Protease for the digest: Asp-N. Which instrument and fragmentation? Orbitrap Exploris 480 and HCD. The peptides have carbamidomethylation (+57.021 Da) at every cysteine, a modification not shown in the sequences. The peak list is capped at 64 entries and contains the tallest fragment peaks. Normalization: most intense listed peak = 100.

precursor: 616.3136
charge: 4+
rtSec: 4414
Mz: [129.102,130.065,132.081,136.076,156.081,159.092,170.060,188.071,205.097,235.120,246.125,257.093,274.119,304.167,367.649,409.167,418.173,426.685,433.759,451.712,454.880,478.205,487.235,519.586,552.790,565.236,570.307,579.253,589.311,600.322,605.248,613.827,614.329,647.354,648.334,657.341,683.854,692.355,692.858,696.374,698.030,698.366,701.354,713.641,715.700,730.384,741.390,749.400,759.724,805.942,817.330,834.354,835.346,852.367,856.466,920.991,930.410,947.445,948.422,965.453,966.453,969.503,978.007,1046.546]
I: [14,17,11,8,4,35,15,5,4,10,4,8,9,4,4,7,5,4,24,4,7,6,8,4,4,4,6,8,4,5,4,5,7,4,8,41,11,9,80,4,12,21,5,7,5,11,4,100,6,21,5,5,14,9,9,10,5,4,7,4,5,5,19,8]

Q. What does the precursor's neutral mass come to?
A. First m/z − 1.00728, then × 4: 2461.225 Da.

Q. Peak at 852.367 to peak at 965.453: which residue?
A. A gap of 113.086 fits leucine or isoleucine (L/I), residue mass 113.084.

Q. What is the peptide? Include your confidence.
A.
- WSPHNETILASSGTDRRLHVW, 99%

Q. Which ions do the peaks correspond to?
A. 749.400: y13++ | 692.858: y12++ | 657.341: y11++ | 159.092: immonium W | 433.759: y6++ | 698.366: y18+++ isotope | 805.942: y14++ | 978.007: y17++ | 835.346: b7-NH3 | 698.030: y18+++ | 730.384: y19+++ | 683.854: y12-H2O++ | 235.120: int. PH | 920.991: y16++ | 856.466: y15++ | 852.367: b7 | 274.119: b2 | 1046.546: y18++ | 579.253: int. PHNET | 648.334: y11-H2O++ | 614.329: y16+++ | 948.422: b8-NH3 | 570.307: y9++ | 478.205: int. PHNE | 418.173: b7-NH3++ | 613.827: y10++ | 969.503: y17-NH3++ | 834.354: b7-H2O | 367.649: b6-NH3++ | 205.097: y1 | 426.685: b7++ | 605.248: b5-NH3 | 965.453: b8 | 246.125: a2 | 947.445: b8-H2O | 304.167: y2